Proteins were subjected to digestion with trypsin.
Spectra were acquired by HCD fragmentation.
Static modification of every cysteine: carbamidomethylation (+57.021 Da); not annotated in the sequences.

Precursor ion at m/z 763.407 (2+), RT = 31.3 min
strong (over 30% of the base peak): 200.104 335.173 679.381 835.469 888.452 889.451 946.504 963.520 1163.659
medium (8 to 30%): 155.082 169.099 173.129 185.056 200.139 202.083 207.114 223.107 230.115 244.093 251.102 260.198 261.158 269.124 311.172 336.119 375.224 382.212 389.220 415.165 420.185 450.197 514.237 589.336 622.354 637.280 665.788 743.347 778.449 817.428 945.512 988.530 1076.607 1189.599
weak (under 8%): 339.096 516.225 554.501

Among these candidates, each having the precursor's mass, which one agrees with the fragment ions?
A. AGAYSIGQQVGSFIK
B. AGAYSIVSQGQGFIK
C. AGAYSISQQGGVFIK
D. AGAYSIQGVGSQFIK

Result: D, AGAYSIQGVGSQFIK. Compare the matched b and y ions: 7 for A, 7 for B, 6 for C and 10 for D.

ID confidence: 99%
Assigned peaks: y_8 (835.469) | y_9-NH3 (946.504) | y_11 (1163.659) | y_6 (679.381) | y_9 (963.520) | b_3 (200.104) | y_10 (1076.607) | y_9-H2O (945.512) | int(QFI) (389.220) | y_2 (260.198) | b_5 (450.197) | y_5 (622.354) | y_7 (778.449)